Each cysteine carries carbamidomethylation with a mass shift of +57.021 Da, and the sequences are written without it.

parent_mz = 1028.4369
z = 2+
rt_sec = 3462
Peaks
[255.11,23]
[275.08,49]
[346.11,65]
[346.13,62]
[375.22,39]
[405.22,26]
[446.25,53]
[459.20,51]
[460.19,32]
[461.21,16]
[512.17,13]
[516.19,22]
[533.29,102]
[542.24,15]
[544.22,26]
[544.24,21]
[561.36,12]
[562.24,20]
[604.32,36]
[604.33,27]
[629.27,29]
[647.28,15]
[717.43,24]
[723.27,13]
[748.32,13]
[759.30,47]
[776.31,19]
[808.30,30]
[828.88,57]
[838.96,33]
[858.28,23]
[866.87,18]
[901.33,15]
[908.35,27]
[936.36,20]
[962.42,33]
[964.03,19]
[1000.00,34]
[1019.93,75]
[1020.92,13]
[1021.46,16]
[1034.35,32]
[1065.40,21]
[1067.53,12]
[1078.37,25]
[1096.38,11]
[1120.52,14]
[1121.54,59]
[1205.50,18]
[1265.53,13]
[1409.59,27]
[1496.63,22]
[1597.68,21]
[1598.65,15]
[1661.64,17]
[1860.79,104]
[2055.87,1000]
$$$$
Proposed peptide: NCALTSECCQDIASALDK
Confidence: 0.99
Could also be: none
Precursor error: -5.6 ppm
Bond coverage: 13 of 17
Precursor neutral mass: 2054.859 Da
Order not fixed by the main ion series: N1-C2, Q10-D11, L16-K18
Assignments:
| m/z | ion |
|---|---|
| 375.22 | y3 |
| 446.25 | y4 |
| 533.29 | y5 |
| 604.33 | y6 |
| 717.43 | y7 |
| 1120.52 | y10 |
| 1409.59 | y12 |
| 1496.63 | y13 |
| 1597.68 | y14 |
| 275.08 | b2 |
| 346.11 | b3 |
| 459.20 | b4 |
| 647.28 | b6 |
| 776.31 | b7 |
| 936.36 | b8 |
| 1096.38 | b9 |
| 962.42 | y17-18(2+) |
| 542.24 | b5-18 |
| 629.27 | b6-18 |
| 759.30 | b7-17 |
| 1078.37 | b9-18 |
| 908.35 | a8 |
| 1019.93 | prec-17(2+) |
| 2055.87 | prec |

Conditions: The biological source of the sample is Bos taurus. Experimental condition: strain: Holstein (donor dams); material: pooled embryos; setting: developed in vivo; time: 8-12 cell stage. Digestion of the proteins employed trypsin. Note that the instrument was timsTOF Pro.